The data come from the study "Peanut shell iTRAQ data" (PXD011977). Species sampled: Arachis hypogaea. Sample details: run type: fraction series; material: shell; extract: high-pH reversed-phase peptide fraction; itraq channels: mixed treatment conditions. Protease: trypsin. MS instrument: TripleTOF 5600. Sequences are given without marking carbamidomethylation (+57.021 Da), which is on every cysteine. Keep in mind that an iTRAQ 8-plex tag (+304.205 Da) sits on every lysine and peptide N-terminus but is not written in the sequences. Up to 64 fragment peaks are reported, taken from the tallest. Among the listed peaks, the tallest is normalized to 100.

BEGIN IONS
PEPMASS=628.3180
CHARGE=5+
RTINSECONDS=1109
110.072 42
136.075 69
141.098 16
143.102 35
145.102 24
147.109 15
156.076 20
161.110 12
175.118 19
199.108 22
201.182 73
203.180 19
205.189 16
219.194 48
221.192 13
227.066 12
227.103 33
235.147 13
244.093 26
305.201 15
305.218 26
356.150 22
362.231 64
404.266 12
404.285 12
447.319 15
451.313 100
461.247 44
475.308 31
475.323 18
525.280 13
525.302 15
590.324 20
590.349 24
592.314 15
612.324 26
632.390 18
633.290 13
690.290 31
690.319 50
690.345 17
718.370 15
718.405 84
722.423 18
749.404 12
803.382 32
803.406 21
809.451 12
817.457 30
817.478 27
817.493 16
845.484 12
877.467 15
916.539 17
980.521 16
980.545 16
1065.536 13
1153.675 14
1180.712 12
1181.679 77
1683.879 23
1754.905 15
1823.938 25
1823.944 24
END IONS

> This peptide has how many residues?
20 residues in total.

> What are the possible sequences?
* GYSHKPEEFASIQDMSN(+0.98)GVK, 0.95

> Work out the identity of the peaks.
110.072 -> H immonium | 136.075 -> Y immonium | 362.231 -> b1 | 451.313 -> y1 | 525.302 -> b2 | 592.314 -> y8^2 | 612.324 -> b3 | 722.423 -> y4 | 749.404 -> b4 | 809.451 -> y5 | 1153.675 -> a5 | 1181.679 -> b5 | 1683.879 -> b9 | 1754.905 -> b10 | 1823.944 -> b11-H2O

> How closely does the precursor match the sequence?
The calculated value is m/z 628.3326, and the resulting error is -23.3 ppm.

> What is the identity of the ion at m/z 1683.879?
The identity of the m/z 1683.879 peak is b9: the first 9 residues (GYSHKPEEF), charge 1+.

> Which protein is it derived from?
Ureidoglycolate hydrolase (Ahy_B09g097930, A0A444XQR9), residues 471 to 490; number of other genes with the same peptide: 1.

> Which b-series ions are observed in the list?
b1, b2, b3, b4, b5, b9 and b10.